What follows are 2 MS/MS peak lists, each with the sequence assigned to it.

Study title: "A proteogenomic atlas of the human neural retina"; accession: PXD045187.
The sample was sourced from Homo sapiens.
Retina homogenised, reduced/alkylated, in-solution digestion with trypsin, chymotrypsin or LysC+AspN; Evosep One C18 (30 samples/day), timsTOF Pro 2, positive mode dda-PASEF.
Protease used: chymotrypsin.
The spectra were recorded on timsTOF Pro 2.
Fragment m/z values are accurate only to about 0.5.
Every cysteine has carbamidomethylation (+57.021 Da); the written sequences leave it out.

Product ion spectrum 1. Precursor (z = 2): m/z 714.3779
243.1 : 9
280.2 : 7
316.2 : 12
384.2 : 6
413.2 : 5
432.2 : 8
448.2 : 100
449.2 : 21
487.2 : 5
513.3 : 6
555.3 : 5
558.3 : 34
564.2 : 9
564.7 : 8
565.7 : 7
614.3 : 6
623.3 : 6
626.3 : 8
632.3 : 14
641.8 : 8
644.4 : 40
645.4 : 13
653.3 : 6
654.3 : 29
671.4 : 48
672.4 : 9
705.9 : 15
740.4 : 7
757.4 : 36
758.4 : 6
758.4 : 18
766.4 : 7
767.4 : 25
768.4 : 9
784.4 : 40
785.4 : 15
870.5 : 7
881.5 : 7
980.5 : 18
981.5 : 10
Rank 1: AGNSDLILPVPAFN
Match probability: 0.90
Mods: none | Monoisotopic mass: 1426.7456 Da | Precursor error: -3.1 ppm | Observed mass: 1426.741 Da
Peak identities:
m/z 280.2: y2
m/z 448.2: y4
m/z 644.4: y6
m/z 757.4: y7
m/z 870.5: y8
m/z 243.1: b3
m/z 558.3: b6
m/z 671.4: b7
m/z 784.4: b8
m/z 881.5: b9
m/z 980.5: b10
m/z 626.3: y6-18
m/z 740.4: y7-17
m/z 653.3: b7-18
m/z 654.3: b7-17
m/z 766.4: b8-18
m/z 767.4: b8-17
m/z 449.2: y4 isotope
m/z 645.4: y6 isotope
m/z 672.4: b7 isotope
m/z 758.4: y7 isotope
m/z 768.4: b8-17 isotope
m/z 785.4: b8 isotope
m/z 981.5: b10 isotope

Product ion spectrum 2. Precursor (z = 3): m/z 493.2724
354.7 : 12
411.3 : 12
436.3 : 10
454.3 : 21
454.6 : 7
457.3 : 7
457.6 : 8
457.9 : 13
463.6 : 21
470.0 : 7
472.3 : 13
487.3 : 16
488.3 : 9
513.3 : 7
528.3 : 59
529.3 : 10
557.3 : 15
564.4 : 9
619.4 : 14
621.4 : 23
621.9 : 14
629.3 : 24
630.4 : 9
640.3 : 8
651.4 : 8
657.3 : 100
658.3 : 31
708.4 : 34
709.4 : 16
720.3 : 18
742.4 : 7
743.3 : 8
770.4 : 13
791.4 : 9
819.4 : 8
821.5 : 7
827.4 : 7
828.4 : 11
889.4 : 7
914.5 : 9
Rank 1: RIEEELGSKAKFA
Match probability: 0.99
Mods: none | Monoisotopic mass: 1476.7936 Da | Precursor error: +1.2 ppm | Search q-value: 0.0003 | Observed mass: 1476.795 Da | Specificity: one end was not made by the enzyme
Peak identities:
m/z 436.3: y4
m/z 564.4: y5
m/z 651.4: y6
m/z 708.4: y7
m/z 354.7: y7(2+)
m/z 821.5: y8
m/z 411.3: y8(2+)
m/z 528.3: b4
m/z 657.3: b5
m/z 770.4: b6
m/z 827.4: b7
m/z 914.5: b8
m/z 457.9: b8(2+)
m/z 557.3: b10(2+)
m/z 621.4: b11(2+)
m/z 640.3: b5-17
m/z 629.3: a5
m/z 487.3: precursor-18(3+)
m/z 529.3: b4 isotope
m/z 658.3: b5 isotope
m/z 709.4: y7 isotope